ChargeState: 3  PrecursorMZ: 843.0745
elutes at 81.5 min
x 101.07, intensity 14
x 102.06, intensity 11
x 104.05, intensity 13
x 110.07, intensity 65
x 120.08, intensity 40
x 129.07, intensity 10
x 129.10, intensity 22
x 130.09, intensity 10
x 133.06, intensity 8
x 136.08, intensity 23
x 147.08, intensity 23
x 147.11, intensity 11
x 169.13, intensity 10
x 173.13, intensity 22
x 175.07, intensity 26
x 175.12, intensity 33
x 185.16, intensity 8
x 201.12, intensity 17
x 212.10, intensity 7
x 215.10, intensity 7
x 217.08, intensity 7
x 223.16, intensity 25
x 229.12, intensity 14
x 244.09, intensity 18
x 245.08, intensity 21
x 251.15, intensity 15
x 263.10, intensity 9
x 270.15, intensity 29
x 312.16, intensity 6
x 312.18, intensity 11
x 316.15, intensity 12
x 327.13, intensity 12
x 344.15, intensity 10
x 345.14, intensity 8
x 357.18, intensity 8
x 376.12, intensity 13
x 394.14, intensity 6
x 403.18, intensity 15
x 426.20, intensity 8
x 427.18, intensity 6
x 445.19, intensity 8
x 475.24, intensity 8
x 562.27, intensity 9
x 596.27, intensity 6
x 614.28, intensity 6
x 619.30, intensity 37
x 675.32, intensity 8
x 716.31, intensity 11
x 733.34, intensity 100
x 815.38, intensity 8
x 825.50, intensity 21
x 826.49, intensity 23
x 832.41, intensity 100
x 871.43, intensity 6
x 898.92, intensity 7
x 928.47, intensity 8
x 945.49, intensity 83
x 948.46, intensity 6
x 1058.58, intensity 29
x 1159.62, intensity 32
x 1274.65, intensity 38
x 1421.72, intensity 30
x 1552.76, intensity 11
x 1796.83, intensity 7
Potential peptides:
1. SSLDQTVDEMFDTLLVNGSYHR: 90%
Chemical formula: C108H167N29O39S; Calculated mass: 2526.1697 Da; Mass error: +12.7 ppm; Intensity explained: 83%; Bonds covered: 16 of 21; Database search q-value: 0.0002; Observed mass: 2526.202 Da; Specificity: one end was not made by the enzyme
Peak assignments:
x 101.07, intensity 14, annotation immonium Q
x 102.06, intensity 11, annotation immonium E
x 104.05, intensity 13, annotation immonium M
x 110.07, intensity 65, annotation immonium H
x 120.08, intensity 40, annotation immonium F
x 129.07, intensity 10, annotation ?
x 129.10, intensity 22, annotation ?
x 130.09, intensity 10, annotation ?
x 133.06, intensity 8, annotation ?
x 136.08, intensity 23, annotation immonium Y
x 147.08, intensity 23, annotation a2
x 147.11, intensity 11, annotation ?
x 169.13, intensity 10, annotation ?
x 173.13, intensity 22, annotation internal SL-CO
x 175.07, intensity 26, annotation b2
x 175.12, intensity 33, annotation y1
x 185.16, intensity 8, annotation ?
x 201.12, intensity 17, annotation internal SL
x 212.10, intensity 7, annotation ?
x 215.10, intensity 7, annotation internal VD
x 217.08, intensity 7, annotation internal DT
x 223.16, intensity 25, annotation ?
x 229.12, intensity 14, annotation internal LD
x 244.09, intensity 18, annotation internal DQ
x 245.08, intensity 21, annotation internal DE
x 251.15, intensity 15, annotation ?
x 263.10, intensity 9, annotation internal FD
x 270.15, intensity 29, annotation b3-H2O
x 312.16, intensity 6, annotation ?
x 312.18, intensity 11, annotation y2
x 316.15, intensity 12, annotation internal SLD
x 327.13, intensity 12, annotation internal DQT-H2O
x 344.15, intensity 10, annotation internal VDE
x 345.14, intensity 8, annotation internal DQT
x 357.18, intensity 8, annotation internal LDQ
x 376.12, intensity 13, annotation internal DEM
x 394.14, intensity 6, annotation internal MFD
x 403.18, intensity 15, annotation b4
x 426.20, intensity 8, annotation ?
x 427.18, intensity 6, annotation ?
x 445.19, intensity 8, annotation internal TVDE
x 475.24, intensity 8, annotation y3
x 562.27, intensity 9, annotation y4
x 596.27, intensity 6, annotation ?
x 614.28, intensity 6, annotation b6-H2O
x 619.30, intensity 37, annotation y5
x 675.32, intensity 8, annotation ?
x 716.31, intensity 11, annotation y6-NH3
x 733.34, intensity 100, annotation y6
x 815.38, intensity 8, annotation y7-NH3
x 825.50, intensity 21, annotation ?
x 826.49, intensity 23, annotation ?
x 832.41, intensity 100, annotation y7
x 871.43, intensity 6, annotation ?
x 898.92, intensity 7, annotation y15^2
x 928.47, intensity 8, annotation y8-NH3
x 945.49, intensity 83, annotation y8
x 948.46, intensity 6, annotation ?
x 1058.58, intensity 29, annotation y9
x 1159.62, intensity 32, annotation y10
x 1274.65, intensity 38, annotation y11
x 1421.72, intensity 30, annotation y12
x 1552.76, intensity 11, annotation y13
x 1796.83, intensity 7, annotation y15

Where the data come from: The proteins were cleaved with trypsin. Fragmentation = HCD.